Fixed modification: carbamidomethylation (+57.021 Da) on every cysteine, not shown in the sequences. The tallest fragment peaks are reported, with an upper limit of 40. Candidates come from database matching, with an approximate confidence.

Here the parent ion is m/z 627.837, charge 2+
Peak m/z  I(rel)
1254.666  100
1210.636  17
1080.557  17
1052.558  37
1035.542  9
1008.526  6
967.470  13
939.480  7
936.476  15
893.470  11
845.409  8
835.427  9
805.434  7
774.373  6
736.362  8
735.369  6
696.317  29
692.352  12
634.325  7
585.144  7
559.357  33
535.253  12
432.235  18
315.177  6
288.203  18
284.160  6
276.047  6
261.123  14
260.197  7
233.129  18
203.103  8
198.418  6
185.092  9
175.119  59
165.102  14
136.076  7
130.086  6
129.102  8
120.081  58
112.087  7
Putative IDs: {"TTVTVGDVTAIR, carrying a sodium ion in place of a proton (+21.982 Da) at an undetermined site": "uncertain"}
Precursor neutral mass: 1253.659 Da
Fragment assignments: 175.12 [y1] | 288.20 [y2] | 559.36 [y5] | 203.10 [b2] | 696.32 [b7] | 967.47 [b10] | 1080.56 [b11] | 735.37 [y7-H2O] | 736.36 [y7-NH3] | 835.43 [y8-NH3] | 936.48 [y9-NH3] | 1035.54 [y10-NH3] | 185.09 [b2-H2O] | 284.16 [b3-H2O] | 939.48 [a10] | 1052.56 [a11] | 1254.67 [prec] | 112.09 [imm R-NH3]

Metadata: This sample is of Schistosoma mansoni origin. Sample details: material: esophageal fragment; time: adult, 45 days after mouse infection. Peptides were produced with trypsin as the protease.